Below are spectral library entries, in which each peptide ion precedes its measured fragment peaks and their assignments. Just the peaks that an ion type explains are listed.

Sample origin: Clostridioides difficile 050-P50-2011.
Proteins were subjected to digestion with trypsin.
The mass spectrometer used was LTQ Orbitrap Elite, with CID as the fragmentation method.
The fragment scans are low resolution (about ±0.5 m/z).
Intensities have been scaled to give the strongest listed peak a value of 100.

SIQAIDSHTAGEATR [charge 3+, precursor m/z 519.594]
173.11 [8] <a2+>
201.11 [7] <b2+>
400.24 [5] <b4+>
447.04 [24] <y13-H2O+++>
453.04 [43] <y13+++>
465.46 [8] <y9++>
495.38 [3] <b5-H2O+>
533.29 [10] <y5+>
534.38 [2] <y5+ isotope>
579.46 [23] <y11++>
604.40 [2] <y6+>
615.02 [52] <y12++>
628.36 [1] <b6+>
670.20 [27] <y13-H2O++ or y13-NH3++>
679.06 [100] <y13++>
Match confidence: 99%

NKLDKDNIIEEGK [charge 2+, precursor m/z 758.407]
226.13 [14] <b2-NH3+>
338.31 [17] <b3-H2O+>
356.25 [20] <b3+>
444.32 [18] <y4-H2O+>
462.20 [27] <y4+>
471.38 [34] <b4+>
575.52 [33] <y5+>
582.34 [15] <b5-NH3+>
599.45 [15] <b5+>
697.50 [22] <b6-NH3+>
701.70 [14] <y12++>
714.62 [35] <b6+>
749.79 [100] <precursor-H2O++>
802.60 [30] <y7+>
917.56 [58] <y8+>
918.49 [25] <y8+ isotope>
941.54 [25] <b8+>
1037.61 [13] <b9-NH3+>
1045.65 [41] <y9+>
1046.56 [25] <y9+ isotope>
1054.66 [46] <b9+>
1055.72 [15] <b9+ isotope>
1160.58 [64] <y10+>
1161.62 [49] <y10+ isotope>
1183.67 [21] <b10+>
1273.78 [65] <y11+>
1274.69 [29] <y11+ isotope>
1312.73 [17] <b11+>
1313.71 [14] <b11+ isotope>
Match confidence: 99%